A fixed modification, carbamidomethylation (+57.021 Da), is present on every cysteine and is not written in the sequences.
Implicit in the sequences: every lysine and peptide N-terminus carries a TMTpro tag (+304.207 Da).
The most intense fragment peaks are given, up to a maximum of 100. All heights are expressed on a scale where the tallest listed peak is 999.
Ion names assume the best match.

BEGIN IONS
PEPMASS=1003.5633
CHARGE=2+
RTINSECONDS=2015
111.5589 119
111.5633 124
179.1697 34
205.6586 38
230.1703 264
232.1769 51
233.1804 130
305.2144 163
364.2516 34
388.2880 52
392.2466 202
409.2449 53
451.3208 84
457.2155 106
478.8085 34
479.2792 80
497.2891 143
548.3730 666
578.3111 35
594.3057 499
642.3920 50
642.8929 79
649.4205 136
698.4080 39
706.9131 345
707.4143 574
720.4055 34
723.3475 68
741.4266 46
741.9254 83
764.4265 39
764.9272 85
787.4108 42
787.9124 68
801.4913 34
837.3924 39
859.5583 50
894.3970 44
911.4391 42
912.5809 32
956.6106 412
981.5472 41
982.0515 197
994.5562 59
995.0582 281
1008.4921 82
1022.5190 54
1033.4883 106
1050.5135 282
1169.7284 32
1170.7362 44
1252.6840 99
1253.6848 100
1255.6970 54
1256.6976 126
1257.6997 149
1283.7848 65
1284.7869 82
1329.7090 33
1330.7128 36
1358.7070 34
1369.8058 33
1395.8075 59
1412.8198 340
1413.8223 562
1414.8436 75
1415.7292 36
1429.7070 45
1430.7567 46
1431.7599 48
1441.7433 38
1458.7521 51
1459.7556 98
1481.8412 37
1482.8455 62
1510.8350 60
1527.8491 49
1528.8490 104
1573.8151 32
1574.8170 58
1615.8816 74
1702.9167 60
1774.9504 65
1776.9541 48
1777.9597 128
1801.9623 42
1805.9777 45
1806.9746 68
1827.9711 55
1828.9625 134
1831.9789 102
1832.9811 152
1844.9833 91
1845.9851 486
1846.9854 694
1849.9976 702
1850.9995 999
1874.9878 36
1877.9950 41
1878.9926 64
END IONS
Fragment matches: 451.3208 y1 | 548.3730 y2 | 649.4205 y3 | 859.5583 y5 | 956.6106 y6 | 478.8085 y6²⁺ | 1169.7284 y8 | 1283.7848 y9 | 642.3920 y9²⁺ | 1412.8198 y10 | 706.9131 y10²⁺ | 1527.8491 y11 | 764.4265 y11²⁺ | 392.2466 b1 | 479.2792 b2 | 594.3057 b3 | 723.3475 b4 | 837.3924 b5 | 1050.5135 b7 | 1458.7521 b11 | 1033.4883 b7-NH3 | 364.2516 a1 | 1022.5190 a7 | 1430.7567 a11 | 994.5562 p-H2O²⁺ | 995.0582 p-NH3²⁺ | 409.2449 int PPLT | 457.2155 int ENGR | 305.2144 tag ion | 707.4143 y10²⁺ 13C | 1170.7362 y8 13C | 1284.7869 y9 13C | 1413.8223 y10 13C | 1431.7599 a11 13C
Proposed sequence: SSDENGRPPLTPK
Conf.: 0.99
Close rivals: none
PTMs: only the fixed ones
Formula: C74[13C]14H146N20[15N]4O28
Precursor mass error: +1.5 ppm
Bonds covered: 10 of 12
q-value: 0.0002
From protein: Non-structural protein 1 (NS1, A0A8G1H3J2)
Residues: 205-217
Organism: Influenza A

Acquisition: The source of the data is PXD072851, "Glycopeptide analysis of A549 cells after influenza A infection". The sample: organism: Homo sapiens; influenza A virus; strain: A549; material: cells; fraction: F14. For digestion, trypsin was used. Peptides were fragmented with HCD.